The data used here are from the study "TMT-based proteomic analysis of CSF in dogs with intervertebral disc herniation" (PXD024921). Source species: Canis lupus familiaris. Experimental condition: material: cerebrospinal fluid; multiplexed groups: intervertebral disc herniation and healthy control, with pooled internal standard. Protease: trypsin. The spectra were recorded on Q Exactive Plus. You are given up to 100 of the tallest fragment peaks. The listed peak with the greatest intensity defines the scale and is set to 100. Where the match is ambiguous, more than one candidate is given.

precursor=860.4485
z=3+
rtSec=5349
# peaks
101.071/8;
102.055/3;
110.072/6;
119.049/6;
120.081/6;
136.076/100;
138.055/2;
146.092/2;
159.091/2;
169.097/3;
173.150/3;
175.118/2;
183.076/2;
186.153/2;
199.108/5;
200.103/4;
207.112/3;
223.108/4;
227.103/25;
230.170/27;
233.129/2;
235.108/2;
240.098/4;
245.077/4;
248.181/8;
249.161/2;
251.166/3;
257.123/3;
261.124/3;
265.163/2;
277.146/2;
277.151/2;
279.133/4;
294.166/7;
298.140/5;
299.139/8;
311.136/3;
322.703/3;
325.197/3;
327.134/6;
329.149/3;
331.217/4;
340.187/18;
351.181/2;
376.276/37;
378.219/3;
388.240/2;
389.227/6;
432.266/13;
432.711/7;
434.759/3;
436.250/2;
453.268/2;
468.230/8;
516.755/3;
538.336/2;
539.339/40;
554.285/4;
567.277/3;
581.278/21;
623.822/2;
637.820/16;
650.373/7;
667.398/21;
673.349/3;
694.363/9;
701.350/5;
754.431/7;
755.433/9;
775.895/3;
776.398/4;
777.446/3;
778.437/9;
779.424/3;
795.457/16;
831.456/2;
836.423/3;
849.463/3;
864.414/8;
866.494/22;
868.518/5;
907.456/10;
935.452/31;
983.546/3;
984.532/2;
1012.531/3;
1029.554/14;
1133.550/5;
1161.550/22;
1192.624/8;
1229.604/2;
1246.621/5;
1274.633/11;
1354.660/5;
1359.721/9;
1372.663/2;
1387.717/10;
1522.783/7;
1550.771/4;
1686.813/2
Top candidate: RHPYFYAPELLYYAQQYK[+229.1629]
P(correct): 99%
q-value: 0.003; Protein match: Albumin (ALB, P49822); Species: Canis lupus; Observed mass: 2578.324 Da
Annotated peaks: 101.07 -> immonium Q | 102.06 -> immonium E | 110.07 -> immonium H | 120.08 -> immonium F | 136.08 -> immonium Y | 169.10 -> int. AP | 199.11 -> int. PE-CO | 200.10 -> int. AQ | 207.11 -> int. YA-CO | 227.10 -> int. PE | 230.17 -> tag ion | 233.13 -> int. PY-CO | 235.11 -> int. YA | 257.12 -> int. QQ | 261.12 -> int. PY | 294.17 -> b2 | 298.14 -> int. APE | 299.14 -> int. YY-CO | 311.14 -> int. YF | 327.13 -> int. YY | 340.19 -> int. PEL | 351.18 -> b5(2+) | 376.28 -> y1 | 432.71 -> b6(2+) | 453.27 -> int. PELL | 468.23 -> b7(2+) | 516.76 -> b8(2+) | 539.34 -> y2 | 554.29 -> b4 | 581.28 -> b9(2+) | 637.82 -> b10(2+) | 650.37 -> y3-NH3 | 667.40 -> y3 | 694.36 -> b11(2+) | 701.35 -> b5 | 775.90 -> b12(2+) | 776.40 -> b12(2+) isotope | 777.45 -> y4-H2O | 778.44 -> y4-NH3 | 795.46 -> y4 | 836.42 -> a6 | 849.46 -> y5-NH3 | 864.41 -> b6 | 866.49 -> y5 | 907.46 -> a7 | 935.45 -> b7 | 1012.53 -> y6-NH3 | 1029.55 -> y6 | 1133.55 -> a9 | 1161.55 -> b9 | 1192.62 -> y7 | 1274.63 -> b10 | 1359.72 -> a11 | 1387.72 -> b11 | 1522.78 -> a12 | 1550.77 -> b12